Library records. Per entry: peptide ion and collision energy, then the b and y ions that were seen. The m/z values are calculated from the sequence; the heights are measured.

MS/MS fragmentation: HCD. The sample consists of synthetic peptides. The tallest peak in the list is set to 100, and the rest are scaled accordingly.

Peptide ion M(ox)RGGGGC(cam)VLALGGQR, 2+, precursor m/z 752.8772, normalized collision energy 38
175.119	99 "y1"
360.199	15 "y3"
417.220	48 "y4"
530.305	28 "y5"
601.342	56 "y6"
679.359	68 "y14^2"
714.426	46 "y7"
813.494	26 "y8"
1030.546	16 "y10"
1144.589	17 "y12"
1201.611	100 "y13"

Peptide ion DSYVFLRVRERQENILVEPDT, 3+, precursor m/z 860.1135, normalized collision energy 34
120.066	27 "y1"
203.066	20 "b2"
235.092	53 "y2"
332.145	100 "y3"
366.130	50 "b3"
461.188	3 "y4"
465.198	34 "b4"
568.814	8 "b9^2"
612.266	10 "b5"
711.386	13 "b11^2"
725.350	5 "b6"
775.415	6 "b12^2"
839.937	21 "b13^2"

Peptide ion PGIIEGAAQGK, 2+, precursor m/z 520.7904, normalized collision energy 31
147.113	84 "y1"
155.081	100 "b2"
204.134	22 "y2"
268.166	90 "b3"
332.193	6 "y3"
381.250	17 "b4"
403.230	16 "y4"
474.267	6 "y5"
510.292	19 "b5"
531.289	63 "y6"
660.331	83 "y7"
773.415	86 "y8"
886.499	22 "y9"
943.521	52 "y10"

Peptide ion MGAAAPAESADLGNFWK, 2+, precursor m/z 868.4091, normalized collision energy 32
147.113	4 "y1"
189.069	16 "b2"
260.106	49 "b3"
331.143	34 "b4"
333.192	10 "y2"
402.181	11 "b5"
480.261	6 "y3"
499.233	2 "b6"
594.303	8 "y4"
651.325	22 "y5"
667.822	17 "y12^2"
703.341	4 "y13^2"
764.409	27 "y6"
879.436	13 "y7"
950.473	9 "y8"
1037.505	24 "y9"
1166.548	16 "y10"
1237.585	16 "y11"
1334.638	100 "y12"
1405.675	12 "y13"
1476.712	3 "y14"